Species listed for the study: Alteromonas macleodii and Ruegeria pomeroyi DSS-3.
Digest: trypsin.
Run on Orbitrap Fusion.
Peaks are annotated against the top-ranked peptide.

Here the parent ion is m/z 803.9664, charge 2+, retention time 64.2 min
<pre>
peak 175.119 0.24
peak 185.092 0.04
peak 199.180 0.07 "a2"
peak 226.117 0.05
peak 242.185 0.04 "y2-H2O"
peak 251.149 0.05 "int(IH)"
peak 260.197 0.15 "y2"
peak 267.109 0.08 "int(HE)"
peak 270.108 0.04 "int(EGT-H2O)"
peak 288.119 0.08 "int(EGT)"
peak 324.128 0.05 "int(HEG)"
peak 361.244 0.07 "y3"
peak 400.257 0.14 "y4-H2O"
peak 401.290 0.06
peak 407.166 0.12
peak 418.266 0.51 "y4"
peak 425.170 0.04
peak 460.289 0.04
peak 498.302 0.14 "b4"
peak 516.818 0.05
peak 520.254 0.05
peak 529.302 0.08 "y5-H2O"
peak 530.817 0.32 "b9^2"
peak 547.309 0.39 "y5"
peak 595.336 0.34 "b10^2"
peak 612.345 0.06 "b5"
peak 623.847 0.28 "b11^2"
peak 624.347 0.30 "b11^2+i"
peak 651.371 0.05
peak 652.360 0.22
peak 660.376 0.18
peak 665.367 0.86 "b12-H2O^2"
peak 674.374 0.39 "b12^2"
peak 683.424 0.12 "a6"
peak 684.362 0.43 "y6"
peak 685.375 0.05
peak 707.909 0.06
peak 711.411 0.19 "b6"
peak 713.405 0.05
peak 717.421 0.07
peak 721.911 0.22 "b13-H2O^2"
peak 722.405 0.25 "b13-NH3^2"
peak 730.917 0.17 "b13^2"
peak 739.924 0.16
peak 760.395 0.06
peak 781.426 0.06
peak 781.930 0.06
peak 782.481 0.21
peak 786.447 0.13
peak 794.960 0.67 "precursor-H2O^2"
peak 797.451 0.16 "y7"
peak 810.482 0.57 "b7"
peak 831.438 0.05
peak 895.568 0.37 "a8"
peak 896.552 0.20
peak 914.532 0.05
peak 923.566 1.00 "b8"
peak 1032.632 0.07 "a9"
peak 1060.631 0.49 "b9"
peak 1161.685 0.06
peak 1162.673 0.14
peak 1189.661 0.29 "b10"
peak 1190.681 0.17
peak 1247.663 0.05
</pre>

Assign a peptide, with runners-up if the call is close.
LLRDNVVIHEGTLK
Probability: 99%

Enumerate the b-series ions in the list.
b4, b5, b6, b7, b8, b9, b10, b11, b12 and b13.

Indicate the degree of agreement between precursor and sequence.
The m/z calculates to 803.9674, so the error is -1.2 ppm.

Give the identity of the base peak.
m/z 923.566 corresponds to b8, i.e. the first 8 residues (LLRDNVVI), charge 1+.

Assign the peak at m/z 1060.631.
You are looking at b9 at m/z 1060.631, which corresponds to the first 9 residues (LLRDNVVIH), charge 1+.